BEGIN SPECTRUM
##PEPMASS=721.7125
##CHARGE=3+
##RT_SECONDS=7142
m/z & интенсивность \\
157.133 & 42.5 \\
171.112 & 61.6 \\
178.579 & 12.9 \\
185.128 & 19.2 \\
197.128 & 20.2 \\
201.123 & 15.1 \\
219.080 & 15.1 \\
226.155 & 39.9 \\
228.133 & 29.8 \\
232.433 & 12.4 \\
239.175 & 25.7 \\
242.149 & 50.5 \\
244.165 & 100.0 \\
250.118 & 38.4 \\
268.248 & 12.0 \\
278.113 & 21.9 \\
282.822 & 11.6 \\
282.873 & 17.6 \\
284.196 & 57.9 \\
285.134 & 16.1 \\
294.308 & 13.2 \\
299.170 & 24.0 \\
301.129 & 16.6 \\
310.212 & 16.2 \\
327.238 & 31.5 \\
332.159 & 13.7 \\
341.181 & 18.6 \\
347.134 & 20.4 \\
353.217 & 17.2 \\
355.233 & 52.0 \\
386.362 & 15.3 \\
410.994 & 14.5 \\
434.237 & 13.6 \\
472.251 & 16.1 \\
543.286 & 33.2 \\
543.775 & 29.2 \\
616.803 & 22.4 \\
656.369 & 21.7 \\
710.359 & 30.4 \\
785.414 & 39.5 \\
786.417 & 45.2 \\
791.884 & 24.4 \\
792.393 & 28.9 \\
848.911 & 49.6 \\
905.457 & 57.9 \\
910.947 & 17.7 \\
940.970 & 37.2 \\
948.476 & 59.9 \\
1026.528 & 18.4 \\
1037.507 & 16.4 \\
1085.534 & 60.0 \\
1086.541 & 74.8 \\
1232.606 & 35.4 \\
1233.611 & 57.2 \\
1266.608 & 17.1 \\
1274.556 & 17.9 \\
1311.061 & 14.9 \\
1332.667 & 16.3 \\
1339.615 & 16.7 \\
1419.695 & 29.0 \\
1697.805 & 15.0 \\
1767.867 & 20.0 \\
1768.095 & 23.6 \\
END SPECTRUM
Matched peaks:
ion	m/z
y2 +PK	244.165
y4 +NN	472.251
y5 +A	543.286
y6 +I	656.369
y7 +E	785.414
y8 +Y	948.476
y9 +H	1085.534
y10 +F	1232.606
y10++	616.803
b2 +LG	171.112
b3 +L	284.196
b4 +A	355.233
y2-H2O	226.155
y3-NH3	341.181
a4	327.238
internal-GLA	242.149
internal-ALN	299.170
y9 iso1	1086.541
Candidates, best first:
1. LGLALNYSVFHYEIANNPK | 0.99
Theoretical neutral mass: 2162.1160 Da
Error: -0.2 ppm
Share of listed intensity explained: 44%
Cleavages seen: 11 of 18
From protein: 14-3-3 domain-containing protein (ywhaz, A0A671TNW1)
Measured neutral mass: 2162.116 Da
Residues the ladder does not order: L1-G2, L5-V9, P18-K19

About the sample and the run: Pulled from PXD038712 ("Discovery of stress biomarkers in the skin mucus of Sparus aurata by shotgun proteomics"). The sample originates from Sparus aurata. Sample details: material: skin mucus; treatment: hypoxia. The digestion used trypsin. The mass spectrometer was Q Exactive.